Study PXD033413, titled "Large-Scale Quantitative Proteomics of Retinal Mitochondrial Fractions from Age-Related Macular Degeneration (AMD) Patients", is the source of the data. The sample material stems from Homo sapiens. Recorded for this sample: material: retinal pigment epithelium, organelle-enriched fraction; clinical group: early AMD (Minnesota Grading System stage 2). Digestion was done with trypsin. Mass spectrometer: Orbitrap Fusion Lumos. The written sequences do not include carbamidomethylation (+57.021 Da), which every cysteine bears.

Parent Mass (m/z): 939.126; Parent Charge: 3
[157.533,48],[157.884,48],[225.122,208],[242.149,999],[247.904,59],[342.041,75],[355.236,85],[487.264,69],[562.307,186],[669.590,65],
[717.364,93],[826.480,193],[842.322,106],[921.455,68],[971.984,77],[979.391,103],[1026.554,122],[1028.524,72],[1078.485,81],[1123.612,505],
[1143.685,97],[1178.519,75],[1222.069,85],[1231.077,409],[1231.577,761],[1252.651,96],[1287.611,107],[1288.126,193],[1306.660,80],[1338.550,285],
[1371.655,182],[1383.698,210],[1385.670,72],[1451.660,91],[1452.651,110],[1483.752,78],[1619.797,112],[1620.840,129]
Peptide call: IQIPEEYEGHHVMEPPVITEQSPR
Match probability: 0.90
Chemical formula: C124H191N33O40S
Calculated mass: 2814.3647 Da
Intensity explained: 64%
Bonds covered: 10 of 23
Taxon: Homo sapiens
Precursor neutral mass: 2814.356 Da
Cleavage: one end was not made by the enzyme
Residues the ladder does not order: I1-Q2, P4-Y7, E8-H10, H11-V12, P16-I18, T19-E20, Q21-R24
Fragment assignments: y4 (487.264), y6 (717.364), y9 (1026.554), y10 (1123.612), y10²⁺ (562.307), y11 (1252.651), y12 (1383.698), y14 (1619.797), y17²⁺ (971.984), y21²⁺ (1231.077), y22²⁺ (1287.611), b2 (242.149), b3 (355.236), y21-H2O²⁺ (1222.069), b2-NH3 (225.122), y21²⁺ M+1 (1231.577)